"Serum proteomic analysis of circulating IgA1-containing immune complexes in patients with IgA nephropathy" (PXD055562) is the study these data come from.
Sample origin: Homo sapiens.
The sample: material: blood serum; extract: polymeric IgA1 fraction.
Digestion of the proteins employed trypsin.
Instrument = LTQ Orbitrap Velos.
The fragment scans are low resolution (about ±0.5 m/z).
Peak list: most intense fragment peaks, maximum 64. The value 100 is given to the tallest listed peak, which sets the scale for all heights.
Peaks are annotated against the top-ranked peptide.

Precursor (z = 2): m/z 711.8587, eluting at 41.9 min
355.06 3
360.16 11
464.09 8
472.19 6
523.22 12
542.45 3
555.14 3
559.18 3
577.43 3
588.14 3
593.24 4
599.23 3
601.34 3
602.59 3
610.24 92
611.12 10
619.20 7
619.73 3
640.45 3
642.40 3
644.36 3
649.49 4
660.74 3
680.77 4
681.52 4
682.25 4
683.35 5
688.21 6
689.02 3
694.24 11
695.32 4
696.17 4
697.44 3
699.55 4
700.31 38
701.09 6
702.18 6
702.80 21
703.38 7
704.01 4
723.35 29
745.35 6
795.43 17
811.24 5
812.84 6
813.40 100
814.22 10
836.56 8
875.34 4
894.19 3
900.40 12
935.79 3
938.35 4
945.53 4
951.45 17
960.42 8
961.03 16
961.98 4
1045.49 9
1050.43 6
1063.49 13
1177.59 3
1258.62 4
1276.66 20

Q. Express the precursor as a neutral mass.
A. By the relation M = (m/z − 1.00728) × 2, M is 1421.703 Da.

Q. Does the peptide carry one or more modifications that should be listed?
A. None.

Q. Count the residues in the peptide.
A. Number of residues: 12.

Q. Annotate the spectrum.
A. [(610.24, "y5"), (723.35, "y6"), (1063.49, "y9"), (360.16, "b3"), (700.31, "b6"), (813.40, "b7"), (960.42, "b8"), (1276.66, "b11"), (593.24, "y5-NH3"), (1045.49, "y9-H2O"), (523.22, "y9-H2O 2+"), (682.25, "b6-H2O"), (683.35, "b6-NH3"), (795.43, "b7-H2O"), (1258.62, "b11-H2O"), (702.80, "p-H2O 2+"), (611.12, "y5 M+1"), (814.22, "b7 M+1")]

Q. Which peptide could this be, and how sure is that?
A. TEEDPKLFQSTK, very strong, 98%

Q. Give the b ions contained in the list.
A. b3, b6, b7, b8 and b11.

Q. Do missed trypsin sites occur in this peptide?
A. 1 altogether: after K6.